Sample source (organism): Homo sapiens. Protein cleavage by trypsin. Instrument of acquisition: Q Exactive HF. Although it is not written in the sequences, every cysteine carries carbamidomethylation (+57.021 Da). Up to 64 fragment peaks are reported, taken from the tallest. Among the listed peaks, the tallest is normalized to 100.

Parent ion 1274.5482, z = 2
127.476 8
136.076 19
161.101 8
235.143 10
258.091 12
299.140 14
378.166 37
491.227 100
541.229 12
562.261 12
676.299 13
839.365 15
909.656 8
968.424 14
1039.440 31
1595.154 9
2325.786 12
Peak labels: Y immonium at 136.076; a(2) at 235.143; int. PC at 258.091; b(3) at 378.166; y(4) at 491.227; b(4) at 541.229; y(5) at 562.261; y(6) at 676.299; y(7) at 839.365; y(8) at 968.424; y(9) at 1039.440
Interpretation: VYDYYETDEFAIAEYNAPCSK
Probability correct: 0.90
Modified residues: only the fixed ones | Chemical formula: C115H158N24O40S | Error: +1.2 ppm | Backbone bonds with an ion: 8 of 20 | From protein: Alpha-2-macroglobulin (A2M, P01023) | Protein positions: 1449-1469 | Measured neutral mass: 2547.082 Da | Order taken from the database: V1-D3, Y5-I12, P18-K21